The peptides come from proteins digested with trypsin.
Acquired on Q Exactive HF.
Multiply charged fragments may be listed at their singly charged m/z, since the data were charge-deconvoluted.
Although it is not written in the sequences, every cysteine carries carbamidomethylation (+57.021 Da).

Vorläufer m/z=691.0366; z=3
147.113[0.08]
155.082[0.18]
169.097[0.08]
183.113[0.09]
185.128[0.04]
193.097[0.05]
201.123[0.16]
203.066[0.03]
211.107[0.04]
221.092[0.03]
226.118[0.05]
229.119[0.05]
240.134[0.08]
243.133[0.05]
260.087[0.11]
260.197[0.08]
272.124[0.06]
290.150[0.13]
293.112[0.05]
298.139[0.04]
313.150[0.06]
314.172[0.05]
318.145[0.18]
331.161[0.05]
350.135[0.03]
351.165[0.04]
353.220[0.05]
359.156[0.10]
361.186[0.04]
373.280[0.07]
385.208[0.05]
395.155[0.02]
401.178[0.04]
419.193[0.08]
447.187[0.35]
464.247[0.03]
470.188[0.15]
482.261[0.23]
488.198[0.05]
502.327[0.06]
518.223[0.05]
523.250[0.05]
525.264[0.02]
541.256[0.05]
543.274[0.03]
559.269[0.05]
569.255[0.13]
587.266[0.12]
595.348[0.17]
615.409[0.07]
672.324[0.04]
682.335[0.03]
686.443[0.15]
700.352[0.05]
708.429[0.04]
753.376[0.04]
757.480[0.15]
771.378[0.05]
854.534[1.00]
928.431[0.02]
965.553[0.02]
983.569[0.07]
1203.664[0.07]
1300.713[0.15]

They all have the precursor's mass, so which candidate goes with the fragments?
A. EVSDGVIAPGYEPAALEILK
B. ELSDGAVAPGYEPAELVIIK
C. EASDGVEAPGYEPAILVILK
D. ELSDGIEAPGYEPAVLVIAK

EVSDGVIAPGYEPAALEILK, labeled A.

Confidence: 99%
Annotated peaks: 147.11 y_1 | 260.20 y_2 | 373.28 y_3 | 502.33 y_4 | 615.41 y_5 | 686.44 y_6 | 757.48 y_7 | 854.53 y_8 | 983.57 y_9 | 1203.66 y_11 | 1300.71 y_12 | 229.12 b_2 | 488.20 b_5 | 587.27 b_6 | 700.35 b_7 | 211.11 b_2-H2O | 298.14 b_3-H2O | 470.19 b_5-H2O | 569.26 b_6-H2O | 682.34 b_7-H2O | 753.38 b_8-H2O | 201.12 a_2 | 559.27 a_6 | 155.08 int. PG | 169.10 int. AP | 185.13 int. IA | 193.10 int. GY-CO | 203.07 int. SD | 221.09 int. GY | 226.12 int. APG | 240.13 int. PAA | 243.13 int. LE | 260.09 int. SDG | 272.12 int. DGV | 293.11 int. YE | 314.17 int. ALE | 318.15 int. PGY | 350.14 int. GYE | 353.22 int. PAAL | 359.16 int. VSDG | 385.21 int. DGVI | 447.19 int. PGYE | 482.26 int. PAALE | 595.35 int. PAALEI